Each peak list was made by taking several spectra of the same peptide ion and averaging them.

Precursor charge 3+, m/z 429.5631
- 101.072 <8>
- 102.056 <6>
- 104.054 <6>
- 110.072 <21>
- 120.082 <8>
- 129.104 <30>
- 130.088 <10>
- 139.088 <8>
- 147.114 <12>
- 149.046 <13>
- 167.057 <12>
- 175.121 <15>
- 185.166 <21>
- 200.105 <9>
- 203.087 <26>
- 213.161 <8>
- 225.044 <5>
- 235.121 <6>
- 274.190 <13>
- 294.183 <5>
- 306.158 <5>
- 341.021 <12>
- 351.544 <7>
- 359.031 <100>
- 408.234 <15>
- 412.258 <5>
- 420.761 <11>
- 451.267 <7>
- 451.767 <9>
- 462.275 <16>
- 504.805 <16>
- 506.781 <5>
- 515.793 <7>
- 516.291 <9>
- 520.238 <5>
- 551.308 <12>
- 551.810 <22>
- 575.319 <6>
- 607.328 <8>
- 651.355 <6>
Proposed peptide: M(+15.99)MPAHIKPAFK
Est. probability: 0.50
Competing matches: MM(+15.99)PAHIKPAFK, probability 0.45
Protein's organism: Escherichia coli
Fragment annotation for the leading candidate:
- imm M, 104.05
- imm H, 110.07
- imm F, 120.08
- y1-H2O, 129.10
- y1-NH3, 130.09
- y1, 147.11
- y2, 294.18
- PAH internal, 306.16
- p-CH4SO 3+, 408.23
- y7 2+, 420.76
- y4, 462.28
- y9 2+, 504.81
- b5-CH4SO, 520.24

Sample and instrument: The sample was prepared from Escherichia coli. Fragmentation mode: HCD.